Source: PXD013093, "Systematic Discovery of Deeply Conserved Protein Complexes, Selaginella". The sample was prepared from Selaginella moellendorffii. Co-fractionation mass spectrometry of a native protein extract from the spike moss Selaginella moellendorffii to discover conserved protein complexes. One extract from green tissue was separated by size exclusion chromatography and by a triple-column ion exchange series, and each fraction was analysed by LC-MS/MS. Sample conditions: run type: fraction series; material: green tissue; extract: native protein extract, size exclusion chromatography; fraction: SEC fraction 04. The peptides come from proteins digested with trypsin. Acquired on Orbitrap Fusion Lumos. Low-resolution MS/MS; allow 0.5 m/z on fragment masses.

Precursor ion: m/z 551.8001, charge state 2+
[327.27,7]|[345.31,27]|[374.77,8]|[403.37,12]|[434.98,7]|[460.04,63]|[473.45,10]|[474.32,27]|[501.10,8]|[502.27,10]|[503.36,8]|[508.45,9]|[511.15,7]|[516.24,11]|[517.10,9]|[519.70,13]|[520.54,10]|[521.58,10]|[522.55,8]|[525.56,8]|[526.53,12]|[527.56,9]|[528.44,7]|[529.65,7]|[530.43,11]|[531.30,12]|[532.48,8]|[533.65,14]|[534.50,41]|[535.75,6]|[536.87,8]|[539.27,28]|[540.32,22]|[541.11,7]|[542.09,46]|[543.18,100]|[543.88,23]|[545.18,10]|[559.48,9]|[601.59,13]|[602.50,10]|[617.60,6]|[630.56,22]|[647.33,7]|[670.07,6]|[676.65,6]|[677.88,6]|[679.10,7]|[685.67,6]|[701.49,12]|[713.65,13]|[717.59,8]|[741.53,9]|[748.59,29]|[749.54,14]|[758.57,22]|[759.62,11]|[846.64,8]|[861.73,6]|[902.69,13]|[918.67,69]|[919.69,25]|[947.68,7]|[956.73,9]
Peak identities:
ion	m/z
y3	345.31
y8^2	460.04
y4	473.45
parent-H2O^2	543.18
y5	601.59
b6	630.56
b7-NH3	741.53
y6	748.59
y6 M+1	749.54
b7	758.57
b7 M+1	759.62
y7	861.73
y8	918.67
y8 M+1	919.69
b9	956.73
Suggested sequence: AIGLM[+15.9949]QQPTK
How sure: very high
Precursor error: +0.4 ppm
Intensity explained: 43%
Bonds covered: 7 of 9
Residues whose order the peaks leave open: A1-I2, P8-T9